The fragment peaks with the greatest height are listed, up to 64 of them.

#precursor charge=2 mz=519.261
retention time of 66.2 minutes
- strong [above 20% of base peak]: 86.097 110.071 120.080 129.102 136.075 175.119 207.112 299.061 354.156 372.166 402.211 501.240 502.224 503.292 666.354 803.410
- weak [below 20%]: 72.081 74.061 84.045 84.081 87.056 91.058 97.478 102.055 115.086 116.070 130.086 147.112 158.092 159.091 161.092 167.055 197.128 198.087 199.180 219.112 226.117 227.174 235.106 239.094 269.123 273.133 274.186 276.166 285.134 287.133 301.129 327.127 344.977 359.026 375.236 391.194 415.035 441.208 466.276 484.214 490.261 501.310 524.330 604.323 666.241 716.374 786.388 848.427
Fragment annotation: 110.071 = imm H | 666.354 = y5 | 175.119 = y1 | 402.211 = y6++ | 207.112 = a2 | 503.292 = y4 | 803.410 = y6 | 136.075 = imm Y | 120.080 = imm F | 372.166 = b3 | 354.156 = b3-H2O | 301.129 = int HY | 72.081 = imm V | 158.092 = y1-NH3 | 273.133 = int HY-CO | 84.045 = imm Q-NH3 | 235.106 = b2 | 74.061 = imm T | 285.134 = int FH | 375.236 = y3 | 276.166 = y2 | 391.194 = int YQV | 786.388 = y6-NH3
ID: SFHYQVTR
Chance of being right: 0.99
Modifications: none; Share of listed intensity explained: 52%; Cleavages seen: 6 of 7; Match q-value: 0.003; Protein: Low specificity L-threonine aldolase (GLY1, P37303); Residues: 327-334; Organism: Saccharomyces cerevisiae; Measured neutral mass: 1036.507 Da; Peptide ends: one end was not made by the enzyme; Residues whose order the peaks leave open: S1-F2

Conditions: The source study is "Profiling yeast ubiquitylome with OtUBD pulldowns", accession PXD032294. The sample comes from Saccharomyces cerevisiae. The sample: material: whole cell lysate, affinity pulldown eluate; medium: YPD; time: mid-exponential phase. Enzymatic digestion was performed using trypsin. These spectra were measured on Q Exactive.